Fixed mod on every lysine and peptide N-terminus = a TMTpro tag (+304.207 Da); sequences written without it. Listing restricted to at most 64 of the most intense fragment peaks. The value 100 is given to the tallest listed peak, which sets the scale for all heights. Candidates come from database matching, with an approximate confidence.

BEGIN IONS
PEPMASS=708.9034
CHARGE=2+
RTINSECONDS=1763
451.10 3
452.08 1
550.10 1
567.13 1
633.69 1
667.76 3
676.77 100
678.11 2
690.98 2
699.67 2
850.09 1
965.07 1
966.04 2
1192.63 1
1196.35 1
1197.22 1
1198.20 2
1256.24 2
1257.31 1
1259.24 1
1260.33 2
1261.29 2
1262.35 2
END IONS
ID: M(ox)EQGTVK
ID confidence: long shot
Also possible: FNEEAAK - long shot
More than one sequence is compatible with the scan.
Observed mass: 1415.792 Da
Fragment matches for the leading candidate: 451.10 y1; 690.98 b3-H2O

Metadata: Biological source: Bacillus phage SPO1. Experimental condition: material: phage-infected cell lysate; extract: soluble protein after heat treatment (PISA); multiplexed conditions: buffer control, 3′3′-cGAMP 200 µM, 3′3′-cGG 200 µM; heat gradient 48–58 °C. The digest was prepared with trypsin. Instrument = Orbitrap Eclipse; fragmentation = CID. Fragment m/z values are accurate only to about 0.5.